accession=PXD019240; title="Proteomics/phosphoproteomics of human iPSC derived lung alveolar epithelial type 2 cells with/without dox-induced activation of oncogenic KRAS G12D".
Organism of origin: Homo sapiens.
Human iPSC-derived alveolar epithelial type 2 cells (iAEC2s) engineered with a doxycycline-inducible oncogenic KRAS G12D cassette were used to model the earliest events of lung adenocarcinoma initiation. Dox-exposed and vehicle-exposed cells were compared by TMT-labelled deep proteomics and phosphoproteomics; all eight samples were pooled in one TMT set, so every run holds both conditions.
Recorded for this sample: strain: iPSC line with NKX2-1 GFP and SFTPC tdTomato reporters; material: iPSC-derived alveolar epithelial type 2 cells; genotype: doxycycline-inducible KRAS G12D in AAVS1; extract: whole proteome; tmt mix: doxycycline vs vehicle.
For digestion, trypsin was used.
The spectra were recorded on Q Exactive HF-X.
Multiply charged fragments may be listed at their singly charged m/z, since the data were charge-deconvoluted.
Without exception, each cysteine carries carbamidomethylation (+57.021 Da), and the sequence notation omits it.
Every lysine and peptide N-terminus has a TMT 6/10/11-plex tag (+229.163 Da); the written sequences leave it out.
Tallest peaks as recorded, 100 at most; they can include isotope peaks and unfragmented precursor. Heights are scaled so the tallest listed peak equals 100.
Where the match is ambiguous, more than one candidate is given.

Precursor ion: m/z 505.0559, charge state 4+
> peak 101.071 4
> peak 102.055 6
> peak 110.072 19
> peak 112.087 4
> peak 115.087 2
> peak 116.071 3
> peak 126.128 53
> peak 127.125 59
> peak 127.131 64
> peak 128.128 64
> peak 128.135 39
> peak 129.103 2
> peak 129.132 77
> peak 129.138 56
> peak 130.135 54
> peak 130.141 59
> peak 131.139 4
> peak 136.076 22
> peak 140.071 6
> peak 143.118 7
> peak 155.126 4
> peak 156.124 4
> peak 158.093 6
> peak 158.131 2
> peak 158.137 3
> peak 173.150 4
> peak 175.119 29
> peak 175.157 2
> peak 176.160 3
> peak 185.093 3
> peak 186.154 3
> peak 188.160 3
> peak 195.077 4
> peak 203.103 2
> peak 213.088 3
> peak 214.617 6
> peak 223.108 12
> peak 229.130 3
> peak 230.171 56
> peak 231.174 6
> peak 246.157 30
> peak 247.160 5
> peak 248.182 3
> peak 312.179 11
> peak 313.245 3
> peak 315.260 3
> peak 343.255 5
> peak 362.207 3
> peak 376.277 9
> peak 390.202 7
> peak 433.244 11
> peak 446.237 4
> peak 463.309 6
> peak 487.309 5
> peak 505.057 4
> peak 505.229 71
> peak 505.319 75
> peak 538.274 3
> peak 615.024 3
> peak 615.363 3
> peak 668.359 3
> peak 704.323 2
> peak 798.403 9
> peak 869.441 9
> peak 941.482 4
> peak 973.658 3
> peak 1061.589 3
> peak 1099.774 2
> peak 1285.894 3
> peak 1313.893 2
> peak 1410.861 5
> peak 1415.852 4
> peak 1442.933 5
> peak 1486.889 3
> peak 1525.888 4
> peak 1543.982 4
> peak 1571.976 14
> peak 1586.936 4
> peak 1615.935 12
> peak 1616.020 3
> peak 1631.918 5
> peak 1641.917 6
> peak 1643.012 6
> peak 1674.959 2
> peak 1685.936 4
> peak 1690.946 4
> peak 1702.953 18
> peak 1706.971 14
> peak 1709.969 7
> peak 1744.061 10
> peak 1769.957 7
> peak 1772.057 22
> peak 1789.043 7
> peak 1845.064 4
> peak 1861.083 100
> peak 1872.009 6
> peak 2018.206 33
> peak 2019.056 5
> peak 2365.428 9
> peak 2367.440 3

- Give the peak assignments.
  y1 at 175.12; y2 at 246.16; y4 at 446.24; y6 at 704.32; y7 at 1061.59; y10 at 1674.96; b1 at 343.26; b5 at 1313.89; b6 at 1442.93; b7 at 1571.98; b8 at 1643.01; b9 at 1772.06; y1-NH3 at 158.09; y2-NH3 at 229.13; y4-H2O 2+ at 214.62; a1 at 315.26; a5 at 1285.89; a7 at 1543.98; a9 at 1744.06; prec 4+ at 505.06; imm Q at 101.07; imm E at 102.06; imm R-NH3 at 112.09; intact tag at 230.17; tag reporter at 126.13; tag reporter at 127.13; tag reporter at 127.13; tag reporter at 128.13; tag reporter at 128.14; tag reporter at 129.13; tag reporter at 129.14; tag reporter at 130.14; tag reporter at 130.14; tag reporter at 131.14; intact tag isotope at 231.17; y2 isotope at 247.16

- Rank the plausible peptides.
  LQKQKEEAEAR
Match probability: 0.99

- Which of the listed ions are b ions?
  b1, b5, b6, b7, b8 and b9.

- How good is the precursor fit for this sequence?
  Compared with the calculated m/z (505.0557), the error amounts to +0.4 ppm.